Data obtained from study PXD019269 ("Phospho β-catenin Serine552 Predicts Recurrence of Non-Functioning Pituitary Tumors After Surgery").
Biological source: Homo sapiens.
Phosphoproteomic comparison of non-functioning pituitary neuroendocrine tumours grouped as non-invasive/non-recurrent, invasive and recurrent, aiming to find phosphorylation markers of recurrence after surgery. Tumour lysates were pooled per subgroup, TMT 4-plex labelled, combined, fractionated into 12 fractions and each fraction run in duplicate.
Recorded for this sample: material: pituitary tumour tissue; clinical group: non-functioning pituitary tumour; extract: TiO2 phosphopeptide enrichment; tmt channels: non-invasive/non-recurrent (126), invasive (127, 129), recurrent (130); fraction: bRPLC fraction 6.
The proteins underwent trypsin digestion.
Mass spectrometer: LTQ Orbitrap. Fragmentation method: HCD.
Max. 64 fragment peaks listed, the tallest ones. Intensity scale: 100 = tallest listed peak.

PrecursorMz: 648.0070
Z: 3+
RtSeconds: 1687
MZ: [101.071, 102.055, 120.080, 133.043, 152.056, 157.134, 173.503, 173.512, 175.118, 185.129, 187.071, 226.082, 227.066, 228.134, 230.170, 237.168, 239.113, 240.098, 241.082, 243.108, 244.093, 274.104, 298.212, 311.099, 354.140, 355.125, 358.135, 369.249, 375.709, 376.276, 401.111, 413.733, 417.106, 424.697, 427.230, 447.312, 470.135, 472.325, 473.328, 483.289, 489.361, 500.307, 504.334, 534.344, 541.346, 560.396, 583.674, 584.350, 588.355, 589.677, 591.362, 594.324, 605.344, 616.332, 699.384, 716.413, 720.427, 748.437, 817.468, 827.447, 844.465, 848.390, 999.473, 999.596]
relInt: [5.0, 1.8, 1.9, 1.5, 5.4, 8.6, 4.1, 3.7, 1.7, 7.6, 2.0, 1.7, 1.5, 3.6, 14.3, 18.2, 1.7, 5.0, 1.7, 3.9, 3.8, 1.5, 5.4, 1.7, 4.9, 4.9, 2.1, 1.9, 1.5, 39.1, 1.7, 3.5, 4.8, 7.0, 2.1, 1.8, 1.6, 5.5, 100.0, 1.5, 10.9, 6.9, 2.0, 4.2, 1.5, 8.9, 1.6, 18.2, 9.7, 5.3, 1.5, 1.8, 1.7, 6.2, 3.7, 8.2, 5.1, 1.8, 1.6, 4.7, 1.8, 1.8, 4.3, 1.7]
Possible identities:
1) ALLANQDSGEVQQDPK(+229.16) 0.99
Mods: a TMT 6/10/11-plex tag on K16
Species: Homo sapiens
Order taken from the database: A1-L2, Q6-E10
Fragment ions:
y1: 376.28
y2: 473.33
y2^2+: 237.17
y3: 588.36
y4: 716.41
y5: 844.47
b2: 185.13
b3: 298.21
b4: 369.25
b5: 483.29
b10: 999.47
y4-NH3: 699.38
y5-NH3: 827.45
y5-H2O^2+: 413.73
b6-NH3: 594.32
a2: 157.13
int. GE: 187.07
int. VQ: 228.13
int. NQ: 243.11
int. QD: 244.09
int. SGE: 274.10
int. NQD: 358.14
int. LANQ: 427.23
imm Q: 101.07
imm E: 102.06
tag ion: 230.17